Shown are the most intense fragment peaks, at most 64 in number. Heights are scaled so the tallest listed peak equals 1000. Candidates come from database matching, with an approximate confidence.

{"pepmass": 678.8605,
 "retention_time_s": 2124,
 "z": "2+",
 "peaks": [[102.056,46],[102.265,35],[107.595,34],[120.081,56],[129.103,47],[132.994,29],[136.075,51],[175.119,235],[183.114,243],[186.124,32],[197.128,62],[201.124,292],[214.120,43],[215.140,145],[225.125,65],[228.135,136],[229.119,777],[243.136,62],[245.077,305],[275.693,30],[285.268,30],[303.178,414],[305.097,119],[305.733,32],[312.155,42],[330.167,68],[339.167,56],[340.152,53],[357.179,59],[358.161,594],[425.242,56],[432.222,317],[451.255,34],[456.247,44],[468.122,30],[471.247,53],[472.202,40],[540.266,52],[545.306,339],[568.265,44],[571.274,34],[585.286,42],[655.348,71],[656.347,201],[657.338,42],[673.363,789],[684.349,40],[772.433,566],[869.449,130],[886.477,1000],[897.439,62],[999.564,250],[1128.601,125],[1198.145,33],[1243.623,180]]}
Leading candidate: LDELNVQIEQR (confidence 99%)
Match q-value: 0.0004 | Protein match: Uncharacterized protein (SMACR_07382, A0A8S8ZNN9) | Location: 18-28 | Taxon: Sordaria macrospora | Precursor neutral mass: 1355.706 Da | Residues whose order the peaks leave open: none
Peak assignments: immonium E = 102.056, y1 = 175.119, internal NV-CO = 186.124, a2 = 201.124, internal NV = 214.120, internal EL-CO = 215.140, internal EL-H2O = 225.125, internal LN = 228.135, b2 = 229.119, internal EL = 243.136, internal DE = 245.077, y2 = 303.178, a3 = 330.167, internal ELN-H2O = 339.167, b3-H2O = 340.152, internal ELN = 357.179, b3 = 358.161, y3 = 432.222, internal ELNV = 456.247, b4 = 471.247, internal DELN = 472.202, y4 = 545.306, b5-NH3 = 568.265, b5 = 585.286, y5-H2O = 655.348, y5 = 673.363, y6 = 772.433, y7-NH3 = 869.449, y7 = 886.477, y8 = 999.564, y9 = 1128.601, y10 = 1243.623

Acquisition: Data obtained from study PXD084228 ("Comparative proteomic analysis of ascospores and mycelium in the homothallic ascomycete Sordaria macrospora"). The sample was obtained from Sordaria macrospora. Mycelium (liquid SWG, 4 days) or ascospores (solid SWG, 9-12 days) ground in liquid nitrogen, lysed; 12% SDS-PAGE lanes cut into 6 slices, in-gel digestion, C18 STAGE tips; nanoLC C18 on Q Exactive HF, data-dependent top-10 HCD. Conditions of this sample: genotype: wild type; medium: SWG medium. Protease: trypsin. How were the spectra acquired? On Q Exactive HF, using HCD.